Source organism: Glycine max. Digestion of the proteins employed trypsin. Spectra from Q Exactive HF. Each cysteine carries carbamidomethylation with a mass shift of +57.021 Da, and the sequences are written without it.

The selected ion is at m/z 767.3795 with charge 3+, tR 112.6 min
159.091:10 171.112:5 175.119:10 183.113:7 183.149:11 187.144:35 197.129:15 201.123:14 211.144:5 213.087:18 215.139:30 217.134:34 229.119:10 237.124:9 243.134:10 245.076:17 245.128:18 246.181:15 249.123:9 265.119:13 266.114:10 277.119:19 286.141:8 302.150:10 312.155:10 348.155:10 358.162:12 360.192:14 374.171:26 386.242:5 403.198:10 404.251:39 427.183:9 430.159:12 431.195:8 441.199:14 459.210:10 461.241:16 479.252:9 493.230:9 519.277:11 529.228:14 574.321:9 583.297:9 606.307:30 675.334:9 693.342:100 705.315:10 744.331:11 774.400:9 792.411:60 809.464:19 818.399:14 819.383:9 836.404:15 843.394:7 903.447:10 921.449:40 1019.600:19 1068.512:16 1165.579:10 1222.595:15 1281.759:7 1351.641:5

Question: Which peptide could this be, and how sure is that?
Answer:
* LTYTLDEIEGPFEVSSDGTVK 0.99

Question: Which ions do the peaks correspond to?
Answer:
693.342	y7+
792.411	y8+
921.449	y9+
404.251	y4+
187.144	a2+
217.134	int(PF-CO)
215.139	b2+
606.307	y6+
374.171	int(PFE)
277.119	int(FE)
245.128	int(PF)
245.076	int(DE)
461.241	b4-H2O+
1068.512	y10+
1222.595	y12+
246.181	y2+
836.404	b7+
197.129	b2-H2O+
201.123	int(TV)
818.399	b7-H2O+
360.192	b3-H2O+
265.119	int(TY)
358.162	int(LDE)
519.277	y5+
229.119	int(LD)
302.150	int(GPF)
903.447	y9-H2O+
459.210	int(TLDE)
243.134	int(EI)
1165.579	y11+
493.230	int(YTLD)
479.252	b4+
249.123	int(FE-CO)
574.321	b5-H2O+
237.124	int(TY-CO)
675.334	y7-H2O+
583.297	y11++
774.400	y8-H2O+
431.195	int(EGPF)
183.113	int(TV-H2O)
386.242	y4-H2O+
1351.641	y13+

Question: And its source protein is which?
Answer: 33 kDa subunit of oxygen evolving system of photosystem II (LOC100792252, I1MNK0), residues 165 to 185; the same sequence is also encoded elsewhere (other genes: 3).

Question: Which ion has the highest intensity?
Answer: Ion: y7+. m/z: 693.342. Corresponds to the last 7 residues (SSDGTVK), charge 1+.